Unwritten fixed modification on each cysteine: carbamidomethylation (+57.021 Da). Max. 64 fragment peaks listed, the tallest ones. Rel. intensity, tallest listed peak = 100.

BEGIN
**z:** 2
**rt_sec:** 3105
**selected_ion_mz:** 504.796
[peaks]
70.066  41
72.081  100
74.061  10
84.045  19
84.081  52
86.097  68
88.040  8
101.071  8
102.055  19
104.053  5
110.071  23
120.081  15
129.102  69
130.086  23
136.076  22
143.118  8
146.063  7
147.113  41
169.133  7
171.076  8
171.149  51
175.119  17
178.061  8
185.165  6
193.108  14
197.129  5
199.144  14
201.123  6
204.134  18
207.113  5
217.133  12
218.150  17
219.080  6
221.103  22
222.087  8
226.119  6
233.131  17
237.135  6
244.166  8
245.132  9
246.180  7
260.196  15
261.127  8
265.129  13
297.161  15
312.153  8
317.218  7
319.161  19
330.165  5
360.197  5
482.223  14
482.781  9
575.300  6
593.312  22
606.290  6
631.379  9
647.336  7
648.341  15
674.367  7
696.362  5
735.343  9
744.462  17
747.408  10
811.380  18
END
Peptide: (+26)-THINTVVAK
Match probability: 0.85
Share of listed intensity explained: 44%; Bonds covered: 5 of 8; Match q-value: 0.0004; Organism: Mus musculus; Observed mass: 1007.577 Da
Ions assigned:
  72.081 Imm-V
  129.102 y1-H2O
  86.097 Imm-L/I
  84.081 Imm-K-NH3
  147.113 y1
  110.071 Imm-H
  130.086 y1-NH3
  744.462 y7
  218.150 y2
  265.129 b2
  74.061 Imm-T
  631.379 y6
  317.218 y3
  674.367 b6-H2O
  575.300 b5-H2O
  237.135 a2
  201.123 y2-NH3

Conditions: The origin of the sample is Mus musculus. Conditions of this sample: material: whole brain lysate immunoprecipitate; treatment: anti-Gαo IP, GDP; dose: 100 µM nucleotide; extract: gel plug in-gel tryptic digest. The proteins underwent trypsin digestion. Instrument: Q Exactive Plus, HCD.